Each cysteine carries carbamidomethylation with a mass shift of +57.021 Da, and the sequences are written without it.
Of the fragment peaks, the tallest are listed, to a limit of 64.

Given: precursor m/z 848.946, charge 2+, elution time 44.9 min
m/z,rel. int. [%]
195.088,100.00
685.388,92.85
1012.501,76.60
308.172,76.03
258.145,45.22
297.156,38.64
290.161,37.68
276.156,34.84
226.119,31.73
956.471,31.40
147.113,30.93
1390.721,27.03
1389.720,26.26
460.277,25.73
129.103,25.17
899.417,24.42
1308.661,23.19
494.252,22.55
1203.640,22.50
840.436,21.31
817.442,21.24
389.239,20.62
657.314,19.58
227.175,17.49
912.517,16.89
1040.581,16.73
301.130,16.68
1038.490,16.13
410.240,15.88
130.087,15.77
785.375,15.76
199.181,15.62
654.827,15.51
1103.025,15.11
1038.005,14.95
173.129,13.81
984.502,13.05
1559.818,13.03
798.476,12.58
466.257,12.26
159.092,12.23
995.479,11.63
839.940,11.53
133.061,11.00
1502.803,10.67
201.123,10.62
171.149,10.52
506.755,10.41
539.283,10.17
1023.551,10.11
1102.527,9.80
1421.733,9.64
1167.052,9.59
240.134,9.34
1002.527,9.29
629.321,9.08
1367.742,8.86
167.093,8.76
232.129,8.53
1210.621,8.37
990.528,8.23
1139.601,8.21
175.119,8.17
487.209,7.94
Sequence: HGIWYQNLPQAIEK
Confidence in the match: 99%
Elemental formula: C79H117N21O21
Calculated monoisotopic mass: 1695.8733 Da
Matched intensity: 79%
From protein: Diaminopimelate decarboxylase (lysA, A0A6L9JTP0)
Position in protein: 169-182
Observed mass: 1695.877 Da
Order not shown by the fragments: P9-Q10
Fragment assignments: y1+ 147.113, y2+ 276.156, y3+ 389.239, y4+ 460.277, y6+ 685.388, y7+ 798.476, y8+ 912.517, y9+ 1040.581, y10+ 1203.640, y11+ 1389.720, y12+ 1502.803, y13+ 1559.818, b2+ 195.088, b3+ 308.172, b4+ 494.252, b5+ 657.314, b6+ 785.375, b7+ 899.417, b8+ 1012.501, b8++ 506.755, b11+ 1308.661, b11++ 654.827, b12+ 1421.733, y1-H2O+ 129.103, y1-NH3+ 130.087, y2-H2O+ 258.145, y9-NH3+ 1023.551, b3-H2O+ 290.161, b8-NH3+ 995.479, a2+ 167.093, a4+ 466.257, a5+ 629.321, a8+ 984.502, precursor-H2O++ 839.940, precursor-NH3++ 840.436, internal PQ 226.119, internal PQA 297.156, internal LPQA 410.240, internal PQAIE 539.283, imm(W) 159.092, y11+ 13C 1390.721

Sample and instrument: In terms of species, the sample is from Photorhabdus laumondii. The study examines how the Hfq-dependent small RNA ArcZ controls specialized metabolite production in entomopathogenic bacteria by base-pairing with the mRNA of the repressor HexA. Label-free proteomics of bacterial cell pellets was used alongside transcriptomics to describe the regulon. Protein cleavage by trypsin. Spectrometer: Q Exactive.